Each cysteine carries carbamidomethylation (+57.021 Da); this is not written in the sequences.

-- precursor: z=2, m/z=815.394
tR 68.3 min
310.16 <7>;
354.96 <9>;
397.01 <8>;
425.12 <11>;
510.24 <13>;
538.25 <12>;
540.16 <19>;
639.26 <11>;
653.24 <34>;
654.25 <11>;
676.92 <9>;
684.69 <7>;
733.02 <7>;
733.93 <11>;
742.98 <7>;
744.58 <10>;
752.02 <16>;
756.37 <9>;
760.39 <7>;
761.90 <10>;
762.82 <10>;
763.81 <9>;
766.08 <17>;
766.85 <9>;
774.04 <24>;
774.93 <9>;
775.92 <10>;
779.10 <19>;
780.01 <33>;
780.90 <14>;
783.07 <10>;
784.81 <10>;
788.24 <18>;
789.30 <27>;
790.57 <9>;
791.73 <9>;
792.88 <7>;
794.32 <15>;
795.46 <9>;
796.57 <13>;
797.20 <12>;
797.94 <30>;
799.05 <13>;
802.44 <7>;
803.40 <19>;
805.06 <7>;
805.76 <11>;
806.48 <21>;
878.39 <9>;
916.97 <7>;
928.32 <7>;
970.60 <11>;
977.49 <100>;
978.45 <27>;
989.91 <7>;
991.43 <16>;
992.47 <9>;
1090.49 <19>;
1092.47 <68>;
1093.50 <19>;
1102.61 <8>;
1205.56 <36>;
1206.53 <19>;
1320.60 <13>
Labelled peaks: 310.16 [y2+ +YK], 540.16 [y4+ +DD], 639.26 [y5+ +V], 977.49 [y8+ +PQI], 1092.47 [y9+ +D], 1205.56 [y10+ +L], 676.92 [y11++ +F], 733.93 [y13++ +GG], 538.25 [b5+], 653.24 [b6+ +D], 878.39 [b8+ +PQ], 991.43 [b9+ +I], 1090.49 [b10+ +V], 1320.60 [b12+ +DD], 397.01 [a4+], 510.24 [a5+], 425.12 [y3+ or b4+], 806.48 [precursor-H2O++], 654.25 [b6+ M+1], 978.45 [y8+ M+1], 992.47 [b9+ M+1], 1093.50 [y9+ M+1], 1206.53 [y10+ M+1]
First choice: YGGFLDPQIVDDYK - 99%
Molecular formula: C76H108N16O24; Calculated monoisotopic mass: 1628.7722 Da; Share of listed intensity explained: 50%; Bonds covered: 9 of 13; Observed mass: 1628.773 Da

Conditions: enzyme=trypsin. Ions fragmented via CID. Expect fragment mass errors of up to 0.5 m/z.